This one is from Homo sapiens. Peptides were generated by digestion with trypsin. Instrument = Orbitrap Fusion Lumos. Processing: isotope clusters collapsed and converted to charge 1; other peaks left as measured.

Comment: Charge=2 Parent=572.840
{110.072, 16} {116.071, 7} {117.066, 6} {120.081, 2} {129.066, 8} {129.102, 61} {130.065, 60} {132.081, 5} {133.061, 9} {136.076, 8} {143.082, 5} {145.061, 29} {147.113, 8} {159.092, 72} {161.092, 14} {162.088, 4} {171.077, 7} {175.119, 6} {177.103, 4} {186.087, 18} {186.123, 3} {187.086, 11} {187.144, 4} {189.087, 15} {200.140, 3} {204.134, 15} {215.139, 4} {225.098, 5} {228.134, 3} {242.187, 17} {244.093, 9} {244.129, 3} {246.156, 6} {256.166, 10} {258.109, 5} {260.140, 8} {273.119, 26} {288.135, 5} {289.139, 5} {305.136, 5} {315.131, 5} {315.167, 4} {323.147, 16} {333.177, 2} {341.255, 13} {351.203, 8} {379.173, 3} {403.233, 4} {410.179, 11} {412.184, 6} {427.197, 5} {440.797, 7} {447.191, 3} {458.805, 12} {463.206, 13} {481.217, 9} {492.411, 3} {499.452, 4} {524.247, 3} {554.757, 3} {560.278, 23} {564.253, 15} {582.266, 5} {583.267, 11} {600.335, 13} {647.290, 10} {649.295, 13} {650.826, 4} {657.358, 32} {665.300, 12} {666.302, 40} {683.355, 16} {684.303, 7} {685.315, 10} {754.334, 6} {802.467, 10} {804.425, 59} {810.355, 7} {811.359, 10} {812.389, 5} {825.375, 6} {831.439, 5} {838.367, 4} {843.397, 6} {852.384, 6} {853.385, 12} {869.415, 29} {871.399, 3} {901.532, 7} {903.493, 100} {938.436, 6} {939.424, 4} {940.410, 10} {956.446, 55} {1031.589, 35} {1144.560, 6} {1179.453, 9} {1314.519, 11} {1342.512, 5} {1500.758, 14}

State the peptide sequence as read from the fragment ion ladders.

Neutral mass 1143.665 Da (precursor m/z 572.840, 2+).

y ladder as read from the C-terminus, with water plus a proton (19.018) as the base:
y1 147.113: +128.095 = K
y2 204.134: +57.021 = G
y3 333.177: +129.043 = E
y(n) 600.335: +267.158 = a gap, not read here
y(n) 657.358: +57.023 = G
y(n) 804.425: +147.067 = F
y(n) 903.493: +99.068 = V
y(n) 1031.589: +128.096 = K
The last y ion falls 113.08 short of MH+, which corresponds to L/I

The b series is read from the N-terminus and starts from a proton (1.007):
b2 242.187: +241.180 = possibly K + L/I
b3 341.255: +99.068 = V

So far the sequence reads LKVFG[267.158]EGK, with masses in place of the unread parts. I and L are not distinguished.

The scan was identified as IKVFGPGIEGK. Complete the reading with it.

The gap of 267.158 is PGI, calculated 267.158.
Peptide mass: 1143.665 Da (calculated).

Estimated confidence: confident, 99%
Peaks accounted for:
- y9+, 903.493
- y1-H2O+, 129.102
- y8+, 804.425
- y10+, 1031.589
- y7+, 657.358
- b2+, 242.187
- y2+, 204.134
- y6+, 600.335
- b3+, 341.255
- y1+, 147.113
- y3-H2O+, 315.167
- y2-H2O+, 186.123
- y3+, 333.177
- F immonium, 120.081